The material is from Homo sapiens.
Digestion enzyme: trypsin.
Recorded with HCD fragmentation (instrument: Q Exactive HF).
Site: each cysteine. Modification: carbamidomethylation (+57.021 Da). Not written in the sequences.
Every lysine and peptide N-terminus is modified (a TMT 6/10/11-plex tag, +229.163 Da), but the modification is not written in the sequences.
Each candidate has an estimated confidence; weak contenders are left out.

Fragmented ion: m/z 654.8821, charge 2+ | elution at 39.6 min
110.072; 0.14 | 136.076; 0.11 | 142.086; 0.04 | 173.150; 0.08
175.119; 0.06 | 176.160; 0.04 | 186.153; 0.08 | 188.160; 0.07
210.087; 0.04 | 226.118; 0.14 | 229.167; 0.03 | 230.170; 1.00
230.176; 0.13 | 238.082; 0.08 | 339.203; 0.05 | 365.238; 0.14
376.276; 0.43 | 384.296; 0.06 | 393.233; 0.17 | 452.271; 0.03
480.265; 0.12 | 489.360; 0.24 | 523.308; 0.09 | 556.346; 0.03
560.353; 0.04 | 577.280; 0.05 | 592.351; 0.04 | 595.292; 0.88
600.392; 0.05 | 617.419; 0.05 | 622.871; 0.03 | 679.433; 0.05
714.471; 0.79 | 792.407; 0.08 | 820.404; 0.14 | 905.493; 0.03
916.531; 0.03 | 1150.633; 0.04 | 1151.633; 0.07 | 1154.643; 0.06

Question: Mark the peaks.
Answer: y1 = 376.276, y2 = 489.360, y3 = 617.419, y4 = 714.471, y6 = 916.531, b1 = 393.233, b2 = 480.265, b3 = 595.292, b5 = 820.404, y3-NH3 = 600.392, b3-H2O = 577.280, a1 = 365.238, a2 = 452.271, a5 = 792.407, int PQ = 226.118, int PQI = 339.203, imm Y = 136.076, tag ion = 230.170

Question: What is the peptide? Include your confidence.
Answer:
#1 YSDPQIK (0.99)

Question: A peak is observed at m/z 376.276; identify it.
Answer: The signal at m/z 376.276 corresponds to y1, namely the last residue (K), charge 1+.

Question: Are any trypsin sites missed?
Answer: No missed sites.